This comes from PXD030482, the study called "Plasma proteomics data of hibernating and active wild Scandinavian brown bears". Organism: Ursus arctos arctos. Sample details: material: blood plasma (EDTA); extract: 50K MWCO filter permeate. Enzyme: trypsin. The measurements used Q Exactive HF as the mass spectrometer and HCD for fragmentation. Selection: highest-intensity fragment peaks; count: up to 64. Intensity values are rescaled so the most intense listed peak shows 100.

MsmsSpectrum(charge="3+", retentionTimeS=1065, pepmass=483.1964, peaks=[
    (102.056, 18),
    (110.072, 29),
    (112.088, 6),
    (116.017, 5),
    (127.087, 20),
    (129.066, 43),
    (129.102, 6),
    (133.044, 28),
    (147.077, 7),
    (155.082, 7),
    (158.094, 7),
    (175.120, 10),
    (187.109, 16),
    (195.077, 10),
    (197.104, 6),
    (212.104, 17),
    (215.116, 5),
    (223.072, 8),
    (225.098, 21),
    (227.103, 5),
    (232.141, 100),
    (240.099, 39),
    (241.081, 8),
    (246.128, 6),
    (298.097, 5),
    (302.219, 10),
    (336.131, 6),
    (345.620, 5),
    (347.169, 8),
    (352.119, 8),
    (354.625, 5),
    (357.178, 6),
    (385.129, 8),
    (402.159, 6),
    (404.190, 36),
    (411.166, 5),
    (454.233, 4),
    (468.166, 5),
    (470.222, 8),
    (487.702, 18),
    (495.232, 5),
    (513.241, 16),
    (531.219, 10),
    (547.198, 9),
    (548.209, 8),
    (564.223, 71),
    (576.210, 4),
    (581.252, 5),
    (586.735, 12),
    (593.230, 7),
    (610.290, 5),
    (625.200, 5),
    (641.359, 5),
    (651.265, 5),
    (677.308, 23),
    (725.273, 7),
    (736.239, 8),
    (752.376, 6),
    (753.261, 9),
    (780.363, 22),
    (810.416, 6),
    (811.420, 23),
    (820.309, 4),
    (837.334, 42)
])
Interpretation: EQESHC[Carbamidomethyl]IC[Carbamidomethyl]GN[Deamidated]GR 0.99
Mods: carbamidomethylation on C6, carbamidomethylation on C8 and deamidation on N10; Precursor mass error: +4.0 ppm; Intensity explained: 61%; Bonds covered: 9 of 11; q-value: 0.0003
Fragment assignments:
175.120: y(1)
232.141: y(2)
347.169: y(3)
404.190: y(4)
564.223: y(5)
677.308: y(6)
837.334: y(7)
487.702: y(8)^2
531.219: y(9)^2
158.094: y(1)-NH3
215.116: y(2)-NH3
547.198: y(5)-NH3
820.309: y(7)-NH3
586.735: y(10)-H2O^2
240.099: b(2)-H2O
241.081: b(2)-NH3
593.230: b(5)-H2O
753.261: b(6)-H2O
102.056: a(1)
197.104: internal-SH-CO
225.098: internal-SH
298.097: internal-HC[Carbamidomethyl]
385.129: internal-SHC[Carbamidomethyl]
110.072: immonium H
112.088: immonium R-NH3
133.044: immonium C(cam)